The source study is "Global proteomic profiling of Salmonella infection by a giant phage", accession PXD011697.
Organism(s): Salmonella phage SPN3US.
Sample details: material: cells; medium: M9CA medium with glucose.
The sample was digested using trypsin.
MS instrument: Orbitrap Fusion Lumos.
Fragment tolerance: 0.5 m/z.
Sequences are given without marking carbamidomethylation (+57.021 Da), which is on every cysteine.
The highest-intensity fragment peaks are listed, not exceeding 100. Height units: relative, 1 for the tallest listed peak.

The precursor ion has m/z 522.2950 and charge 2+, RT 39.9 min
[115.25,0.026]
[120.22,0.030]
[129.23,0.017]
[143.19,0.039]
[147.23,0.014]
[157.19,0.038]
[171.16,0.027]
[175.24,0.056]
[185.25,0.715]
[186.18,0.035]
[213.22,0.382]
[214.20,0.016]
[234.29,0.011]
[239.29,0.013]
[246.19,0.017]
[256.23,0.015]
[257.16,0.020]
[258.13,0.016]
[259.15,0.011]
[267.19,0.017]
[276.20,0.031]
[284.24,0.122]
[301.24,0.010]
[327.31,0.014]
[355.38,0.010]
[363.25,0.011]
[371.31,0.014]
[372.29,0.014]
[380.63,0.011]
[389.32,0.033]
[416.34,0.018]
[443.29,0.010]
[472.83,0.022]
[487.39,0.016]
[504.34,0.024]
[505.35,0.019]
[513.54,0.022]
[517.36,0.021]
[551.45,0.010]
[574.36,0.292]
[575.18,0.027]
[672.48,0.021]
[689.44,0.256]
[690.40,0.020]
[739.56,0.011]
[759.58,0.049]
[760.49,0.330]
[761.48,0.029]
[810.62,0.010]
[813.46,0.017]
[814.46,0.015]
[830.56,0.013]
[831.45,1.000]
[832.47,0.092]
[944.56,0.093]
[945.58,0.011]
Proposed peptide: VLAADGQLTR
Confidence: near certain
Competing matches: none
Modified residues: none; Molecular formula: C44H78N14O15; Theoretical neutral mass: 1042.5771 Da; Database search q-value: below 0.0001; Neutral mass: 1042.575 Da
Explained peaks: y1-18 157.19, y1 175.24, a2 185.25, b2 213.22, y2 276.20, b3 284.24, y3 389.32, y9^2 472.83, parent-18^2 513.54, y4 517.36, y5 574.36, y5 iso1 575.18, y6-17 672.48, y6 689.44, y6 iso1 690.40, y7 760.49, y7 iso1 761.48, y8 831.45, y8 iso1 832.47, y9 944.56, y9 iso1 945.58